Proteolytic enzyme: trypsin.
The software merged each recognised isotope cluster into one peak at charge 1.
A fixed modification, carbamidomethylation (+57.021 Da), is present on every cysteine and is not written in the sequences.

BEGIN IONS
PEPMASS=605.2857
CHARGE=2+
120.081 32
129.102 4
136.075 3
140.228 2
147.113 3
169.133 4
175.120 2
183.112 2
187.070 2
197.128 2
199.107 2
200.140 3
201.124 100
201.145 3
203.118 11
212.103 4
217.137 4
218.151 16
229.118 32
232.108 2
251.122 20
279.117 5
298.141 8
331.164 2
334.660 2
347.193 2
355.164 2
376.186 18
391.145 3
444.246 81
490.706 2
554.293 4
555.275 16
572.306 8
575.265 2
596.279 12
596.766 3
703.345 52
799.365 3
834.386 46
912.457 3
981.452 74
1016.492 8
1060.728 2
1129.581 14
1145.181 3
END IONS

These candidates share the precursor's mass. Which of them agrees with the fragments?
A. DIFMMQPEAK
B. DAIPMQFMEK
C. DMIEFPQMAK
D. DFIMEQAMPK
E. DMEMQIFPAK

Option A. Matched b and y ion counts: 10 for A, 2 for B, 2 for C, 4 for D and 2 for E.

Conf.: 99%
Assigned peaks: y_1 147.11 | y_2 218.15 | y_3 347.19 | y_4 444.25 | y_5 572.31 | y_6 703.35 | y_7 834.39 | y_8 981.45 | b_2 229.12 | b_3 376.19 | y_1-H2O 129.10 | y_2-H2O 200.14 | y_5-H2O 554.29 | y_5-NH3 555.28 | a_2 201.12 | p-H2O(2+) 596.28 | internal FM-CO 251.12 | internal FM 279.12 | internal PEA 298.14 | internal QPE 355.16 | internal MMQ 391.15 | imm. F 120.08